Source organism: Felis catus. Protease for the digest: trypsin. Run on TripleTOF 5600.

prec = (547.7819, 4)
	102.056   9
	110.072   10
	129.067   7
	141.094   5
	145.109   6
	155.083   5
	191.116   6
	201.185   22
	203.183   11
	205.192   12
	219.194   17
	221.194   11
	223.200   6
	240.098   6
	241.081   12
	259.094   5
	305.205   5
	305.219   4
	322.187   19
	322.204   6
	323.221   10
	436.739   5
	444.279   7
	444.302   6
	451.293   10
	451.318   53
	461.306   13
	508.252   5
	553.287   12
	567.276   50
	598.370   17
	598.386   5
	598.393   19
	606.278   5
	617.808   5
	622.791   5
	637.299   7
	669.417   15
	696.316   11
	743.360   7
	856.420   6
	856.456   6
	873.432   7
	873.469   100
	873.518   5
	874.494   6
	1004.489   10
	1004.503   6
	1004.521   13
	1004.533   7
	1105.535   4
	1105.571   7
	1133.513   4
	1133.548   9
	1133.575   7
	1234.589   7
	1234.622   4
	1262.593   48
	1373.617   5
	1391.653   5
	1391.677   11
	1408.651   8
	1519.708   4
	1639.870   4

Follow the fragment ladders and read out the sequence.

In neutral form, the 4+ precursor at m/z 547.7819 has a mass of 2187.098 Da.

We read the y series from the C-terminus, starting from water plus a proton (19.018):
y1 451.318: +432.300 = K(+304.21)
y2 598.386: +147.068 = F
y3 669.417: +71.031 = A
Spacing between the final y ion and MH+: 1518.69 = a gap that this step does not resolve

From the N-terminus, the b series, with one proton (1.007) as its origin:
b1 461.306: +460.299 = R with the terminal +304.21
b? 873.469: +412.163 = a gap that this step does not resolve
b? 1004.521: +131.052 = M
b? 1133.548: +129.027 = E
b? 1262.593: +129.045 = E
b? 1391.653: +129.060 = E
b? 1519.708: +128.055 = Q
Last b -> MH+ - H2O (whole peptide): 650.39 = a gap that this step does not resolve

Putting the steps together: [+304.2054]-R(412.163 Da)MEEEQAFK[+304.2054]. This is not a full sequence.

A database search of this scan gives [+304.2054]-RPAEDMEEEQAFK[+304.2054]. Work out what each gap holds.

PAED accounts for the 412.163 gap (calc. 412.159).
The peptide's calculated mass is 2187.109 Da.

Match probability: 0.99
Peak identities: 873.469 b5 | 451.318 y1 | 567.276 b7++ | 1262.593 b8 | 669.417 y3 | 1004.521 b6 | 461.306 b1 | 696.316 b9++ | 102.056 imm. E | 1133.548 b7 | 856.456 b5-NH3 | 598.386 y2 | 1391.653 b9 | 1373.617 b9-H2O | 622.791 b8-H2O++ | 1519.708 b10